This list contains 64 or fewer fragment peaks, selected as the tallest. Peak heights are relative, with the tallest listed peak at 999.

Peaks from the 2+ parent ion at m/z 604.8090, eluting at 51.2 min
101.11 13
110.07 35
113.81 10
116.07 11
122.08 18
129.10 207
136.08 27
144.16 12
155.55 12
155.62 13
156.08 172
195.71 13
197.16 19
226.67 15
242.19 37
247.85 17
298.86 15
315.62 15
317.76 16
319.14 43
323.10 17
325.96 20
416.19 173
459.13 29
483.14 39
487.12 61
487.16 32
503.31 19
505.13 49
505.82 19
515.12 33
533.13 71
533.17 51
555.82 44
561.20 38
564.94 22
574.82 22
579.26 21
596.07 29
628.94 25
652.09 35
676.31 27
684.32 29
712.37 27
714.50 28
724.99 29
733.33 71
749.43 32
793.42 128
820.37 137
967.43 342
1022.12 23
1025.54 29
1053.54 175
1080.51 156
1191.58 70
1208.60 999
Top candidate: KLFSGPYPYH
Certainty: 0.99
Theoretical neutral mass: 1207.6026 Da
Error: +0.7 ppm
Share of listed intensity explained: 67%
Bonds covered: 9 of 9
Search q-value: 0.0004
From protein: F-box only protein 38 (FBXO38, Q6PIJ6)
Protein positions: 1017-1026
Organism: Homo sapiens
Order not shown by the fragments: none
Fragment ions:
101.11: a1
110.07: immonium H
136.08: immonium Y
156.08: y1
242.19: b2
319.14: y2
416.19: y3
579.26: y4
676.31: y5
733.33: y6
793.42: b7
820.37: y7
967.43: y8
1025.54: a9
1053.54: b9
1080.51: y9
1208.60: p

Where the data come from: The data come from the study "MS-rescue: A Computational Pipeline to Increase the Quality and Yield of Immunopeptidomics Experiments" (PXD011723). Taxonomy: Homo sapiens. Enzyme: none (no digestion step). The peptides were measured on Orbitrap Fusion Lumos.